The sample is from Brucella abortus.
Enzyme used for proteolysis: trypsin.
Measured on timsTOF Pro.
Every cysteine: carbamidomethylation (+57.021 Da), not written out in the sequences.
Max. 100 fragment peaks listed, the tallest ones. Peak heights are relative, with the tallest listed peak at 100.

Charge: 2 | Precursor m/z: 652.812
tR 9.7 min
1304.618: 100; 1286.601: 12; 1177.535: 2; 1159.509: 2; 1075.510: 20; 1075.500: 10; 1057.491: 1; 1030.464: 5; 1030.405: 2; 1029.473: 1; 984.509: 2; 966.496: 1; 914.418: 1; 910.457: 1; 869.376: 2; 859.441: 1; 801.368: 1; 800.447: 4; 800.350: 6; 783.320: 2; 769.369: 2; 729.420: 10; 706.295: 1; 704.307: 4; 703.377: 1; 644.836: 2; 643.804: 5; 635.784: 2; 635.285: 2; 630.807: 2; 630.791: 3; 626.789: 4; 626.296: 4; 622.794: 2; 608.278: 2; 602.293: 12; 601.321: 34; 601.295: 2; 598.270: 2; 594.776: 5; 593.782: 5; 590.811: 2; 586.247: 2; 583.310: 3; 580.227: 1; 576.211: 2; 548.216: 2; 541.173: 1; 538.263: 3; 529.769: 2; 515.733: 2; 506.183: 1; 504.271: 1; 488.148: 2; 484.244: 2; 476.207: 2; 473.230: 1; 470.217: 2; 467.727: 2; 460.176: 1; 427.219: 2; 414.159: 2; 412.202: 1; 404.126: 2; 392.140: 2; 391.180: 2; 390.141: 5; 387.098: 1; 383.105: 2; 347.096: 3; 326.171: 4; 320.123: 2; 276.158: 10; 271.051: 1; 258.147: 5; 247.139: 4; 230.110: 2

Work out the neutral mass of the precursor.
1303.609 Da = 2 × (m/z − 1.00728).

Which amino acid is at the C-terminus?
K, lysine.

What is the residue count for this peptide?
Residues: 11.

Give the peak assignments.
276.158 -> y(2) +EK; 391.180 -> y(3) +D; 504.271 -> y(4) +L; 601.321 -> y(5) +P; 729.420 -> y(6) +K; 800.447 -> y(7) +A; 1075.510 -> y(9) +CD; 538.263 -> y(9)^2; 602.293 -> y(10)^2 +Q; 230.110 -> b(2) +TQ; 390.141 -> b(3) +C; 576.211 -> b(5) +DA; 704.307 -> b(6) +K; 801.368 -> b(7) +P; 1029.473 -> b(9) +LD; 258.147 -> y(2)-H2O; 583.310 -> y(5)-H2O; 1057.491 -> y(9)-H2O; 593.782 -> y(10)-NH3^2; 488.148 -> b(4)-NH3; 548.216 -> a(5); 643.804 -> precursor-H2O^2; 1304.618 -> precursor; 326.171 -> int. PLD; 404.126 -> int. QCD

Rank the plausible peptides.
TQCDAKPLDEK, very high

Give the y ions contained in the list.
y2, y3, y4, y5, y6, y7, y9 and y10.

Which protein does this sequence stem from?
PepSY domain-containing protein (BruAb1_1622, Q57BP2), residues 23 to 33.

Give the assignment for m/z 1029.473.
The ion observed at m/z 1029.473 is b(9). It represents the first 9 residues (TQCDAKPLD), charge 1+.